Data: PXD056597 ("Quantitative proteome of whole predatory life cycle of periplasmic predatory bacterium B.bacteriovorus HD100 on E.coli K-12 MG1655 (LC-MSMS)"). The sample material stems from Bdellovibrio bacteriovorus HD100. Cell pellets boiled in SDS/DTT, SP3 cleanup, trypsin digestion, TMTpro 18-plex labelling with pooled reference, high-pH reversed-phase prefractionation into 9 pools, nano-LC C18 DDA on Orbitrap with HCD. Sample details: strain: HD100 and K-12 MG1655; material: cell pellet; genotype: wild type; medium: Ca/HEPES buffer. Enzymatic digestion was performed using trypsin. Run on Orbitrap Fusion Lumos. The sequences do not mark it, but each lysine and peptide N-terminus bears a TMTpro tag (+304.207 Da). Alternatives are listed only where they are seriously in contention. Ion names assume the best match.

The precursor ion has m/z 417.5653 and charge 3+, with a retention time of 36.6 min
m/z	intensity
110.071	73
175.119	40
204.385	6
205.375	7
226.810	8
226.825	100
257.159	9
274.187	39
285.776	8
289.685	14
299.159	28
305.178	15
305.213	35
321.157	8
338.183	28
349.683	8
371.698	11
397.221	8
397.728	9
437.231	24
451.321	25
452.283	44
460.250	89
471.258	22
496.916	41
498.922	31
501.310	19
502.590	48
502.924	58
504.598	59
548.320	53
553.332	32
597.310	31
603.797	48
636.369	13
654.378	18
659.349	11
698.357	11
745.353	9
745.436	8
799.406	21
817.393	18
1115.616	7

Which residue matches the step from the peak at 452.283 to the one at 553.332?
That is a gap of 101.049, so it matches threonine (T) (residue mass 101.048).

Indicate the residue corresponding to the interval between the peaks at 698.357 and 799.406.
Peak-to-peak difference 101.049; matches threonine (T), residue mass 101.048.

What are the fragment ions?
175.119,y1
274.187,y2
460.250,y4
597.310,y5
299.159,y5^2+
698.357,y6
349.683,y6^2+
799.406,y7
452.283,b1
553.332,b2
654.378,b3
257.159,y2-NH3
636.369,b3-H2O
110.071,immonium H
305.213,intact tag

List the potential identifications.
FTTHGEVR, 99%

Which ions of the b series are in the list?
b1, b2 and b3.